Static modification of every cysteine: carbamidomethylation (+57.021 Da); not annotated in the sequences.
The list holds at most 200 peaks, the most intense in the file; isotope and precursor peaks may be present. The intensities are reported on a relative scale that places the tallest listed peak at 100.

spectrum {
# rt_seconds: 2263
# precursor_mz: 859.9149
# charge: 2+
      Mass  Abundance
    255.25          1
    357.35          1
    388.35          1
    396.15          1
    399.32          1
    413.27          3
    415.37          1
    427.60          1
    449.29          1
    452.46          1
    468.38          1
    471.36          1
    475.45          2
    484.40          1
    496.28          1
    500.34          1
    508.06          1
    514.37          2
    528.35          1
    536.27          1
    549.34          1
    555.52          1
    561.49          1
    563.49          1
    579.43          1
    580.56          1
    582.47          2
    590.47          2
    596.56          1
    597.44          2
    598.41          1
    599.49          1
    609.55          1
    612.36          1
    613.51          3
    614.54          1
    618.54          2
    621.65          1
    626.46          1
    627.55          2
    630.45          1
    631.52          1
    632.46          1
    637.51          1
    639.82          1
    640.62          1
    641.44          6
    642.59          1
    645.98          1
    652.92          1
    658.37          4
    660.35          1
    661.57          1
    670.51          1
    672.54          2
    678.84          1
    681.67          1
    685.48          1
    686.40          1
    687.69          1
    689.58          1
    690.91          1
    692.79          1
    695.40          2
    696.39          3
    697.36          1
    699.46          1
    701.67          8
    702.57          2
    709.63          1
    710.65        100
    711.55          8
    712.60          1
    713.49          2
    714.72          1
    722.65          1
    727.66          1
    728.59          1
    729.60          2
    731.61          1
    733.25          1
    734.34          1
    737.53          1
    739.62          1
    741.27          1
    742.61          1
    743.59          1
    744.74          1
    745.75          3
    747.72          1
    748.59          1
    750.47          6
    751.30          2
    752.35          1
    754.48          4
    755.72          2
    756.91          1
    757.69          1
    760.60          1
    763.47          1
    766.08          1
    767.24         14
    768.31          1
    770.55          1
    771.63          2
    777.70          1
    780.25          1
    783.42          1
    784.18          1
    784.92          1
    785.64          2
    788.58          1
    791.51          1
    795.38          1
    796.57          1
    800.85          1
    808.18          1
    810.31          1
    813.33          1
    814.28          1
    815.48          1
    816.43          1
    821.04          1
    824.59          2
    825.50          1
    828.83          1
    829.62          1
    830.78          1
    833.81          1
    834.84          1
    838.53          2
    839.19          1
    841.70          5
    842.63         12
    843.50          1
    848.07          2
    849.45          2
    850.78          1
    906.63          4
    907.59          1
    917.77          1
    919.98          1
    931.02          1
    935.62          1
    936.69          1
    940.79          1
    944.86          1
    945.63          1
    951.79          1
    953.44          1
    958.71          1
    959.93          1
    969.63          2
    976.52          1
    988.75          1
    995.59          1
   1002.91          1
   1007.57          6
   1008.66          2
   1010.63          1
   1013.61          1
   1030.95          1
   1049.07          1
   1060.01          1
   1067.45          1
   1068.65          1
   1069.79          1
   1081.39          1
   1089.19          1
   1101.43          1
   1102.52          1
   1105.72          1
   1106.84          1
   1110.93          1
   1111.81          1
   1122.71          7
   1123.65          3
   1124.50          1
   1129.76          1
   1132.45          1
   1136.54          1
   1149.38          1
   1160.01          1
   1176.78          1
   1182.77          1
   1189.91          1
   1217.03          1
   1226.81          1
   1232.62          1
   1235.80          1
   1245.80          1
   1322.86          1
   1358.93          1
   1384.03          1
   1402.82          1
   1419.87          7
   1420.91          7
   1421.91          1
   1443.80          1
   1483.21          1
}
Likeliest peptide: SVIPSIDTGVCDAQTR - 0.99
Mods: only the fixed ones
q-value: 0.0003
Measured neutral mass: 1717.815 Da
Termini: one end was not made by the enzyme
Order taken from the database: S1-V2, P4-I6, G9-V10, C11-R16
Peak assignments:
b(6) 597.44
b(6) isotope 598.41
y(13)-H2O++ 701.67
y(13)++ 710.65
y(6) 750.47
y(6) isotope 751.30
y(14)++ 767.24
a(8) 785.64
a(9) 842.63
y(8) 906.63
y(8) isotope 907.59
y(9) 1007.57
y(9) isotope 1008.66
y(10) 1122.71
y(10) isotope 1123.65
y(13) 1419.87
y(13) isotope 1420.91

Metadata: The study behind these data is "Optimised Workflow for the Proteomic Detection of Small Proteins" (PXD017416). Sample species: Bacillus subtilis subsp. subtilis str. 168. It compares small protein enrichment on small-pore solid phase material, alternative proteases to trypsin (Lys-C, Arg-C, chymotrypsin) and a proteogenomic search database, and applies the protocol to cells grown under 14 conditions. Sample details: strain: 168 trp+; material: cells (intracellular proteins); extract: Arg-C digest; method: LTQ Orbitrap Elite, CID. The digesting enzyme was trypsin. The method of fragmentation was CID. Fragments were measured at unit resolution, so match them within 0.5 m/z.